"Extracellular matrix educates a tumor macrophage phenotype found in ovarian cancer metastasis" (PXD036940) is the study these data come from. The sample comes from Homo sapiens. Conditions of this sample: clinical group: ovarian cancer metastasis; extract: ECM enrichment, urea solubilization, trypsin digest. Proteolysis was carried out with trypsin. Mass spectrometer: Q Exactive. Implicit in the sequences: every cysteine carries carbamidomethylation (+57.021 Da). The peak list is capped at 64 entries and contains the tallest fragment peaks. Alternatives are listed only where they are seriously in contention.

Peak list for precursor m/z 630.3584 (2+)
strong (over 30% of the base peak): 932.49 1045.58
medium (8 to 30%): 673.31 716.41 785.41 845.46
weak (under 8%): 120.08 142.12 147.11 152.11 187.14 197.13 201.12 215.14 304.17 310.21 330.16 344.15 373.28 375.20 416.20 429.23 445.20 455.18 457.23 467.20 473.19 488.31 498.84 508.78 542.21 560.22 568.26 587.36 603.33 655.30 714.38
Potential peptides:
- LTLSELDDIIK (99%)
Modifications: none
Cleavages seen: 7 of 10
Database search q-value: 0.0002
Precursor neutral mass: 1258.702 Da
Marked peaks:
147.11  y1
373.28  y3
488.31  y4
603.33  y5
845.46  y7
932.49  y8
1045.58  y9
215.14  b2
197.13  b2-H2O
310.21  b3-H2O
187.14  a2
201.12  LS internal
330.16  LSE internal
344.15  LDD internal
445.20  SELD internal
457.23  LDDI internal
473.19  ELDD internal